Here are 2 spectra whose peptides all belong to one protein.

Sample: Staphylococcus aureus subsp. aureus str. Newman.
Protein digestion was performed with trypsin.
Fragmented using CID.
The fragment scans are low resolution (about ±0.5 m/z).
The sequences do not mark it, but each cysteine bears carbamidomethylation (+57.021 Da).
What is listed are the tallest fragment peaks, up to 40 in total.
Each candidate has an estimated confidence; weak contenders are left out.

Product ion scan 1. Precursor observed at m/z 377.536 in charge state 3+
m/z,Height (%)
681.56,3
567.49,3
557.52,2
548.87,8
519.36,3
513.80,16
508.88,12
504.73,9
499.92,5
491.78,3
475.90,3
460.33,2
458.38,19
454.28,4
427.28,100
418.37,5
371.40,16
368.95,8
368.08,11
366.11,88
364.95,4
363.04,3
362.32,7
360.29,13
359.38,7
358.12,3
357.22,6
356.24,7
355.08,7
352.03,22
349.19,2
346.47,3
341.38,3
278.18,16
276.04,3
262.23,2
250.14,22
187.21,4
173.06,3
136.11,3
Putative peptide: NYTANLVHAK (confidence 99%)
Ions assigned:
136.11,immonium Y
250.14,a2
278.18,b2
341.38,y6^2
355.08,y3
427.28,y8^2
454.28,y4
508.88,y9^2
567.49,y5
681.56,y6

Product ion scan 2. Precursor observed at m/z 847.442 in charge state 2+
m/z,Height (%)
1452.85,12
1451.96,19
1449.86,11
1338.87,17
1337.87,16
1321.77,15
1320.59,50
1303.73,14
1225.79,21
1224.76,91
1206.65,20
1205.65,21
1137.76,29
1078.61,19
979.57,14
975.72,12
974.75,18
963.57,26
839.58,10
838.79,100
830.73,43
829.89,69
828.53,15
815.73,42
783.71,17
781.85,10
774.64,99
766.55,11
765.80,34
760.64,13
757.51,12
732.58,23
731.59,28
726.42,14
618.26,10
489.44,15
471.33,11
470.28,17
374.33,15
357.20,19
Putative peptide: NQNISYKDLEDKVK (confidence 99%)
Ions assigned:
357.20,b3
374.33,y3
470.28,b4
489.44,y4
726.42,y12^2
731.59,y6
774.64,b13^2
828.53,y7-18
838.79,prec-18^2
963.57,b8
974.75,y8
975.72,y8 M+1
1137.76,y9
1205.65,b10
1206.65,b10 M+1
1224.76,y10
1225.79,y10 M+1
1303.73,b11-17
1320.59,b11
1321.77,b11 M+1
1337.87,y11
1451.96,y12
1452.85,y12 M+1

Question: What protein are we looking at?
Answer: 65 kDa membrane protein (NWMN_1872, A6QIG2).

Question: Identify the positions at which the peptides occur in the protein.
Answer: NQNISYKDLEDKVK (184-197), NYTANLVHAK (346-355).

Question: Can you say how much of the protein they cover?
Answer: The coverage comes to 24 of 584 residues, or 4%.